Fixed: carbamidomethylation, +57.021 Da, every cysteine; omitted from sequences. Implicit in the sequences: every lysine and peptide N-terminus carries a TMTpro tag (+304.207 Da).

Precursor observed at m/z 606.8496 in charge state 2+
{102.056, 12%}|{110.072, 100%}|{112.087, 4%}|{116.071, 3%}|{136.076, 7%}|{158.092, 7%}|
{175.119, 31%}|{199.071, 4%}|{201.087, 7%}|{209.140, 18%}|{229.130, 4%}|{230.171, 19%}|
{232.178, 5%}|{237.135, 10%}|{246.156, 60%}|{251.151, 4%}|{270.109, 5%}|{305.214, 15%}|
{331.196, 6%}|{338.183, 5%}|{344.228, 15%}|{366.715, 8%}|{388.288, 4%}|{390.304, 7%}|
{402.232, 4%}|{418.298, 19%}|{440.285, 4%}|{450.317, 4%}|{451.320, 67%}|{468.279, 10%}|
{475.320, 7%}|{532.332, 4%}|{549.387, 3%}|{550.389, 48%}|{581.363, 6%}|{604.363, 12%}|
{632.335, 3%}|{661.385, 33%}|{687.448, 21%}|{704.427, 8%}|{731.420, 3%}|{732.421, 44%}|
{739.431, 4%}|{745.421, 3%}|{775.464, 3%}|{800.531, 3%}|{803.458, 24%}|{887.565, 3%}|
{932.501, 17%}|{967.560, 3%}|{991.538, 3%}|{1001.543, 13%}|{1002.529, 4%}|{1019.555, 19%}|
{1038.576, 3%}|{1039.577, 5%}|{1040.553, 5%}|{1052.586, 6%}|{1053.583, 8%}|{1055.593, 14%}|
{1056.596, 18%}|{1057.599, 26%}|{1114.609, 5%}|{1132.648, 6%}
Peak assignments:
112.09 → imm R-NH3
136.08 → imm Y
158.09 → y1-NH3
175.12 → y1
229.13 → y2-NH3
246.16 → y2
305.21 → intact tag
440.29 → a1
468.28 → b1
581.36 → b2
632.34 → y6
739.43 → b4
745.42 → y7
1038.58 → b7
Candidate: YITGLDAR
Estimated confidence: almost certain
PTMs: only the fixed ones
Precursor error: +1.0 ppm
Intensity explained: 19%
Backbone bonds with an ion: 5 of 7
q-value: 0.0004
Another precursor seems to contribute: LGEGAAESLHVK (3+), giving y1 451.32, b2 475.32, y2 550.39, b3 604.36, b4 661.39, y3 687.45, b5 732.42, y4 800.53, b6 803.46, y5 887.57, b7 932.50

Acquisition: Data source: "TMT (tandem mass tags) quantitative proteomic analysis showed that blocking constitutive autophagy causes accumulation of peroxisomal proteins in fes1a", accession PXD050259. In terms of species, the sample is from Arabidopsis thaliana. Nine-day-old seedlings were lysed in SDT buffer, digested with trypsin by FASP, and 100 µg peptides per sample were TMT-labelled. The pooled peptides were fractionated and analysed by LC-MS/MS on a Q Exactive HF. Sample conditions: material: seedlings; medium: MS solid medium. The peptides come from proteins digested with trypsin. Tandem mass spectra were obtained on Q Exactive HF by means of HCD fragmentation.